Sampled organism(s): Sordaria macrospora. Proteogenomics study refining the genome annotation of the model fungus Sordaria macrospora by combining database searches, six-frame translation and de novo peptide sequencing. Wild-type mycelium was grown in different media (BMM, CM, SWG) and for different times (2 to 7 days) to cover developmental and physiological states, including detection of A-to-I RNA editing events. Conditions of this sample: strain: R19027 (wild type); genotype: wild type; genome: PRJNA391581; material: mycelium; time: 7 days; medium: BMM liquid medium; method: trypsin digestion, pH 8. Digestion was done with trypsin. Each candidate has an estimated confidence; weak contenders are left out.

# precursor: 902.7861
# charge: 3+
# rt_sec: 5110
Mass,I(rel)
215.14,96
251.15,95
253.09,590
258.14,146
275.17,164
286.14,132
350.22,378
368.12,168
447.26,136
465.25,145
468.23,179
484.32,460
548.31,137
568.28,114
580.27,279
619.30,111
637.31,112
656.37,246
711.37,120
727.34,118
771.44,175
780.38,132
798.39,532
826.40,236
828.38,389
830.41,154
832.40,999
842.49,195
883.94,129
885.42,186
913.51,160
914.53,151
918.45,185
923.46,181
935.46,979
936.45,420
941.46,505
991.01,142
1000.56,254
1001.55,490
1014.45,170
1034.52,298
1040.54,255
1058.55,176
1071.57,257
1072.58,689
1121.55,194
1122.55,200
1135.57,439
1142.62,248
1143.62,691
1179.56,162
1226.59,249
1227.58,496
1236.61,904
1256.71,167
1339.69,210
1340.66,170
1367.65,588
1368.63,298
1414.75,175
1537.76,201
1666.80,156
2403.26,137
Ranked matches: {"VIHDN[Deamidated]FTIVEGLMTTVHSYTATQK": "almost certain, 99%"}
Molecular formula: C120H188N30O39S | Monoisotopic mass: 2705.3371 Da | Mass error: -0.2 ppm | Share of listed intensity explained: 51% | Bonds covered: 19 of 23 | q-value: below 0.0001 | Protein match: Glyceraldehyde-3-phosphate dehydrogenase (GPD, Q8WZN0) | Protein positions: 162-185
What each peak is: 275.17 y2+ | 447.26 y4+ | 548.31 y5+ | 711.37 y6+ | 798.39 y7+ | 935.46 y8+ | 468.23 y8++ | 1034.52 y9+ | 1135.57 y10+ | 568.28 y10++ | 1236.61 y11+ | 1367.65 y12+ | 1537.76 y14+ | 1666.80 y15+ | 1121.55 y20++ | 350.22 b3+ | 465.25 b4+ | 580.27 b5+ | 727.34 b6+ | 828.38 b7+ | 941.46 b8+ | 1040.54 b9+ | 1226.59 b11+ | 1339.69 b12+ | 258.14 y2-NH3+ | 780.38 y7-H2O+ | 923.46 b8-H2O+ | 215.14 internal TI | 251.15 internal IH | 253.09 internal HD | 286.14 internal VEG | 368.12 internal HDN[Deamidated]